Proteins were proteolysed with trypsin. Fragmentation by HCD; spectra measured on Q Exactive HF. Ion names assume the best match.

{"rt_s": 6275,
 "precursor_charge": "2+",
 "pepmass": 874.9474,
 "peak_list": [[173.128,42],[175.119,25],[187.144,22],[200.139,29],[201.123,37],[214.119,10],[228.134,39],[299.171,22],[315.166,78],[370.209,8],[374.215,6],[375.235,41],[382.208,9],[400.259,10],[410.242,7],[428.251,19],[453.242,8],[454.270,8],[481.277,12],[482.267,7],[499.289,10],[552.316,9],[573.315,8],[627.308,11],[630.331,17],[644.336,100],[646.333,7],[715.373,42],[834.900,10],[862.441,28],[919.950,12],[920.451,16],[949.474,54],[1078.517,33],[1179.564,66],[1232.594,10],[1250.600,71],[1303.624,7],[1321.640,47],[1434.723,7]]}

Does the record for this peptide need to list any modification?
No.

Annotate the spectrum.
175.119 y1, 375.235 y3, 644.336 y6, 715.373 y7, 862.441 y8, 949.474 y9, 1078.517 y10, 1179.564 y11, 1250.600 y12, 1321.640 y13, 1434.723 y14, 201.123 b2, 315.166 b3, 428.251 b4, 499.289 b5, 627.308 y6-NH3, 1232.594 y12-H2O, 1303.624 y13-H2O, 410.242 b4-H2O, 481.277 b5-H2O, 552.316 b6-H2O, 173.128 a2, 400.259 a4, 200.139 NL-CO internal, 214.119 VN internal, 228.134 NL internal, 299.171 NLA internal, 370.209 NLAA internal

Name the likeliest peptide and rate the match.
TVNLAATESFAPGDTVR
Conf.: secure
Runners-up: none found

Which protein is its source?
Uncharacterized protein (CHLRE_09g392867v5, A0A2K3DCH9), residues 1429 to 1445; number of other genes with the same peptide: 1.

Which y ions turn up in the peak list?
y1, y3, y6, y7, y8, y9, y10, y11, y12, y13 and y14.

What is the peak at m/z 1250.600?
For m/z 1250.600, the assignment is y12: the last 12 residues (ATESFAPGDTVR), charge 1+.